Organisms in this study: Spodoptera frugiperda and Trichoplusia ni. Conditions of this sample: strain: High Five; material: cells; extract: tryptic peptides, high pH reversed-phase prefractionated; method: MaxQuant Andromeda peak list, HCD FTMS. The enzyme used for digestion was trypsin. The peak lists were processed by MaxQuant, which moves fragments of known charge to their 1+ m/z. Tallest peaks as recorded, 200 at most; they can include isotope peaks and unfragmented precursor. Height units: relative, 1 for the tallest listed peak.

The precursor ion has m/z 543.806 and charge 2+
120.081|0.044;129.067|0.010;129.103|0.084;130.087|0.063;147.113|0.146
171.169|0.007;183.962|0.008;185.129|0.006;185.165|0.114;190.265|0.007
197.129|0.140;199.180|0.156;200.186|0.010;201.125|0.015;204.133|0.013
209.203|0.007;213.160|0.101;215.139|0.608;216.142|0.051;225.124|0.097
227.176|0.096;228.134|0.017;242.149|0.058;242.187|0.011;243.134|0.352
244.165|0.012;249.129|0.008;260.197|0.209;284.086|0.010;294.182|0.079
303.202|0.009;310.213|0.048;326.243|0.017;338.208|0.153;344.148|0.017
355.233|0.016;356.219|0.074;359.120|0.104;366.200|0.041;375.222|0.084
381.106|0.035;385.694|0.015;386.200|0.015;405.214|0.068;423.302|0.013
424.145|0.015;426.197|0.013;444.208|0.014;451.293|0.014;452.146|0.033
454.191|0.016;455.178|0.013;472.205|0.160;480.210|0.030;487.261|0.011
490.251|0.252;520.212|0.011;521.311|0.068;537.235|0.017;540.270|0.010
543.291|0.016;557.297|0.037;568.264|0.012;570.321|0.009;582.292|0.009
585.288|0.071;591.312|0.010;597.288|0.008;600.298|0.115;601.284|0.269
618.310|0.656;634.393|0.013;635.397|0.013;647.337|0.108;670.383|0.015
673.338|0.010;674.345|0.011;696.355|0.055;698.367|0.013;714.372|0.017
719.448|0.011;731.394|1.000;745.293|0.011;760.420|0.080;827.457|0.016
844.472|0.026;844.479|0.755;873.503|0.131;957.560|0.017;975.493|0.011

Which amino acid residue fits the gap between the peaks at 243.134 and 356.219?
The two peaks differ by 113.085; this matches leucine or isoleucine (L/I), residue mass 113.084.

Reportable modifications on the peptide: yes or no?
Nope.

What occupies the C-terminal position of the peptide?
K = lysine.

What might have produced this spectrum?
ELLLQDDIK
Match confidence: almost certain, 99%

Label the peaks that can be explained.
731.394: y6
844.479: y7
618.310: y5
215.139: a2
243.134: b2
601.284: y5-NH3
490.251: y4
260.197: y2
472.205: internal LQDD
199.180: internal LL-CO
338.208: b3-H2O
147.113: y1
600.298: y5-H2O
359.120: internal QDD
225.124: b2-H2O
227.176: internal LL
129.103: y1-H2O
375.222: y3
356.219: b3
130.087: y1-NH3
242.149: internal LQ
216.142: a2 iso1
366.200: y6++
344.148: internal DDI
957.560: y8
714.372: y6-NH3
827.457: y7-NH3
355.233: internal LLQ
451.293: b4-H2O
242.187: y2-H2O
200.186: internal LL-CO iso1

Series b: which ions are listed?
b2 and b3.